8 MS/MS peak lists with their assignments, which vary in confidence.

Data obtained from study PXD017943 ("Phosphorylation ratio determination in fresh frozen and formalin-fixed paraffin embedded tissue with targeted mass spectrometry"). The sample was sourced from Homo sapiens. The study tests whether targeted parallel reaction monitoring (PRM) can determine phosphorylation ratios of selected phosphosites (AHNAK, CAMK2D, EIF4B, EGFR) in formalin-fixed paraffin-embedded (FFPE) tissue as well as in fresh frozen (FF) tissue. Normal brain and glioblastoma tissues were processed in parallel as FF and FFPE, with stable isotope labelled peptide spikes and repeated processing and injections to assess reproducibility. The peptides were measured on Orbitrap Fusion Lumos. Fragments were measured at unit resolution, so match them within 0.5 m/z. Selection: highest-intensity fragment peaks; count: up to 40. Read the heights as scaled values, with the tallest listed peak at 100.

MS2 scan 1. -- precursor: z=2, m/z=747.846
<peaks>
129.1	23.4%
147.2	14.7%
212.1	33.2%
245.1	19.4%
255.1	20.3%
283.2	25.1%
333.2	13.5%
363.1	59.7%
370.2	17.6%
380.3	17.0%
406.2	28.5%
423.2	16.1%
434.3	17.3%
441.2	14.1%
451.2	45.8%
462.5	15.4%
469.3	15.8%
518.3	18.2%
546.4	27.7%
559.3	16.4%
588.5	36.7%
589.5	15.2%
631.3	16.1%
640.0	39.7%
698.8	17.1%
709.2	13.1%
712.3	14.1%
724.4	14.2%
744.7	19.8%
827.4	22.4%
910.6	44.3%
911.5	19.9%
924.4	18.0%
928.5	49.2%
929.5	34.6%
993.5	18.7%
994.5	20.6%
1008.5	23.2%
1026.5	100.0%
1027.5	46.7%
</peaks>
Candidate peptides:
* GGPASVPSSS(+79.97)PGTSVK | 80%
* GGPASVPSS(+79.97)SPGTSVK | 15%
The site of the modification is ambiguous.
Identified fragments, assuming the first:
  129.1 y1-H2O+
  147.2 y1+
  212.1 b3+
  255.1 a4+
  283.2 b4+
  333.2 y3+
  370.2 b5+
  434.3 y4+
  441.2 a6+
  451.2 b6-H2O+
  469.3 b6+
  588.5 y6+
  589.5 y6+ isotope
  928.5 y10-H3PO4+
  1008.5 y10-H2O+
  1026.5 y10+
  1027.5 y10+ isotope

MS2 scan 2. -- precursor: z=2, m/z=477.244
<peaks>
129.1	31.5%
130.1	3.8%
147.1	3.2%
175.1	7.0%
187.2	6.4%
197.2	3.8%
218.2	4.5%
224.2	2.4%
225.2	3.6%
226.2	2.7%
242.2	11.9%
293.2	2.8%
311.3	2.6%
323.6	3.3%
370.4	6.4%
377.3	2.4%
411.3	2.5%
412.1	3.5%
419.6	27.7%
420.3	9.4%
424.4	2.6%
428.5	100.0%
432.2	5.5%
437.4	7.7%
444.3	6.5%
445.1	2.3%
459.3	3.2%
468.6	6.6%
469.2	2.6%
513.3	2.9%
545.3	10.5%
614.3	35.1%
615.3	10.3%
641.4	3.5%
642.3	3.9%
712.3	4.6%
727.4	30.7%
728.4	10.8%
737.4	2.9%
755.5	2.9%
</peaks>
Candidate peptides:
* KLS(+79.97)LQER | 90%
Identified fragments:
  175.1 y1+
  224.2 b2-H2O+
  225.2 b2-NH3+
  242.2 b2+
  311.3 b3-H3PO4+
  424.4 b4-H3PO4+
  428.5 precursor-H3PO4++
  432.2 y3+
  545.3 y4+
  614.3 y5-H3PO4+
  615.3 y5-H3PO4+ isotope
  712.3 y5+
  727.4 y6-H3PO4+
  728.4 y6-H3PO4+ isotope

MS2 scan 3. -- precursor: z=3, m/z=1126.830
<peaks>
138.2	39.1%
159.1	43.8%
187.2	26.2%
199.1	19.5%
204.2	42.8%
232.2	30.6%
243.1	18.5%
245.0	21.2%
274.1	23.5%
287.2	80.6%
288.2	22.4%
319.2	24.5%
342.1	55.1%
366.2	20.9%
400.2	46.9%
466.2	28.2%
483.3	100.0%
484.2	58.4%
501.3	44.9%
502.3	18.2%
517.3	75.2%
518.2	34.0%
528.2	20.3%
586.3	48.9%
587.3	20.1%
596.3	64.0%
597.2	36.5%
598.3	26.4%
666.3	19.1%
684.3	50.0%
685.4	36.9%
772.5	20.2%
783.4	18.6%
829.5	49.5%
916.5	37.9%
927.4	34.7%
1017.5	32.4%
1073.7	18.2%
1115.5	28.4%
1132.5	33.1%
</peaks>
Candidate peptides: unassigned

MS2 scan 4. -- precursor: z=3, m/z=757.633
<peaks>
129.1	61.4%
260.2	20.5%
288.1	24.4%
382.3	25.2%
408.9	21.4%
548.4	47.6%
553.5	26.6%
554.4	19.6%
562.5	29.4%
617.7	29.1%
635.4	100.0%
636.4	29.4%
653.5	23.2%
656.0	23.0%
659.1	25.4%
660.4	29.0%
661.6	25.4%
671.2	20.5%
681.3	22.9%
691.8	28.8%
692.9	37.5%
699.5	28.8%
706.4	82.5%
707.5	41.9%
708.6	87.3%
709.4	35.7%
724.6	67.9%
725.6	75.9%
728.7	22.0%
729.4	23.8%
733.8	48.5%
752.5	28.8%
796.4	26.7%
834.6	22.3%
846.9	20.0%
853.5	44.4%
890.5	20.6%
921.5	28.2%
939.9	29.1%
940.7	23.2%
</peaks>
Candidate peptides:
* HLDGEEDGSS(+79.97)DQSQASGTTGGR | 65%
* HLDGEEDGS(+79.97)SDQSQASGTTGGR | 30%
* HLDGEEDGSSDQS(+79.97)QASGTTGGR | 5%
The site of the modification is ambiguous.
Identified fragments, assuming the first:
  548.4 y6+
  635.4 y7+
  636.4 y7+ isotope
  681.3 b6+
  706.4 y8+
  707.5 y8+ isotope
  724.6 precursor-H3PO4+++
  729.4 y15-H2O++
  796.4 b7+
  834.6 y9+
  853.5 b8+
  921.5 y10+

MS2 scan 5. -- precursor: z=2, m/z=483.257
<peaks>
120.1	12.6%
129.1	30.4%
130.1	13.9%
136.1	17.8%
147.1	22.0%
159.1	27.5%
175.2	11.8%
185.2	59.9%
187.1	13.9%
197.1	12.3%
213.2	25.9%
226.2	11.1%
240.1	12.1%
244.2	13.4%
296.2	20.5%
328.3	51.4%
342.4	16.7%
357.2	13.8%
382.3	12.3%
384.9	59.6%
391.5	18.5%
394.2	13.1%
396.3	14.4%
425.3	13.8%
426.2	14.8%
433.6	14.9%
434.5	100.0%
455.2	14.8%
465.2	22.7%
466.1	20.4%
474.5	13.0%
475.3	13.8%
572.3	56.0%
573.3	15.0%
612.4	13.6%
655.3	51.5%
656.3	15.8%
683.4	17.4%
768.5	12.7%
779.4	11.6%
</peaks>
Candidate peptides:
* VLPGIAS(+79.97)TK | 65%
* VLPGIAST(+79.97)K | 25%
The site of the modification is ambiguous.
Identified fragments, assuming the first:
  129.1 y1-H2O+
  147.1 y1+
  185.2 a2+
  213.2 b2+
  328.3 y7-H3PO4++
  384.9 y8-H3PO4++
  434.5 precursor-H3PO4++
  474.5 precursor-H2O++
  655.3 y7-H3PO4+
  768.5 y8-H3PO4+

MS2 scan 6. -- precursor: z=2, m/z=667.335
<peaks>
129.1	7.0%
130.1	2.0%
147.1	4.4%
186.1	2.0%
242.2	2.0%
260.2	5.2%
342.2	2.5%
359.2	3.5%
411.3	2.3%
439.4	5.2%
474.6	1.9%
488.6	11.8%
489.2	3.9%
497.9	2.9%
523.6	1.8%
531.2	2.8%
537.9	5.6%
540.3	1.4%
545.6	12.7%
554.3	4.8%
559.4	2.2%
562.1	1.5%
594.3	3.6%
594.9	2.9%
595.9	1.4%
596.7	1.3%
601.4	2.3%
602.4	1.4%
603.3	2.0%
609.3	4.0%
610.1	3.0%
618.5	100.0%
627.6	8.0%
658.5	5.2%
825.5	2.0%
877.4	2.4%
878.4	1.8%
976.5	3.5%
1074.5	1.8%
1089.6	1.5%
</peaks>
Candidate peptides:
* KRGPVES(+79.97)DPLR | 75%
* something else | 25%
Identified fragments:
  342.2 b3+
  411.3 a4+
  439.4 b4+
  554.3 y10-H3PO4++
  594.3 y10-H2O++
  603.3 y10++
  618.5 precursor-H3PO4++
  658.5 precursor-H2O++
  877.4 y7-H2O+

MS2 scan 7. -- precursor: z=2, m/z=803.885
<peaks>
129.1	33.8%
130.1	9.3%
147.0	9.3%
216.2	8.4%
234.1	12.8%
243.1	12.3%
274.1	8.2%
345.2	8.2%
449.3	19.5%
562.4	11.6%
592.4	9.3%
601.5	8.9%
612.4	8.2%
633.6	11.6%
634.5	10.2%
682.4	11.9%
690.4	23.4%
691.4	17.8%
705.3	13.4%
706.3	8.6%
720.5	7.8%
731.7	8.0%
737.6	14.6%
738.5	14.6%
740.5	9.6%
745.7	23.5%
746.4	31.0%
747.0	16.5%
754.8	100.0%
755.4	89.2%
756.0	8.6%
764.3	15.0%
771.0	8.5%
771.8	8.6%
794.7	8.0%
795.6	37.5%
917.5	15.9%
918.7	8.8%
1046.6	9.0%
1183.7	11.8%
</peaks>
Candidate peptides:
* KNT(+79.97)HENIQLSQSK | 99%
Identified fragments:
  129.1 y1-H2O+
  147.0 y1+
  216.2 y2-H2O+
  234.1 y2+
  243.1 b2+
  345.2 y3-NH3+
  449.3 y4+
  562.4 y5+
  592.4 b5-H3PO4+ or y10++
  690.4 y6+ or b5+
  754.8 precursor-H3PO4++
  794.7 precursor-H2O++
  917.5 y8+ or b7+
  1046.6 y9+
  1183.7 y10+

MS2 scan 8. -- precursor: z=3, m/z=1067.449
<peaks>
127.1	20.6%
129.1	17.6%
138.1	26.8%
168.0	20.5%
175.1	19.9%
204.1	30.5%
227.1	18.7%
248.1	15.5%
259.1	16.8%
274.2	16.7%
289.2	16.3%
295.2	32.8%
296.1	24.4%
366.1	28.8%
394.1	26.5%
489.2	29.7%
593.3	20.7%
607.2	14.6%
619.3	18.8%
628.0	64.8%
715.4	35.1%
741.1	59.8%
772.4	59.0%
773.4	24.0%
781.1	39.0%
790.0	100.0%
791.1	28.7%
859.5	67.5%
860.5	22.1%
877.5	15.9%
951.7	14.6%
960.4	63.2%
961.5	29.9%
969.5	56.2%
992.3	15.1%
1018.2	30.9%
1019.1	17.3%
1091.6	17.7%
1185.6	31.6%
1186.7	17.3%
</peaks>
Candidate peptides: no peptide assigned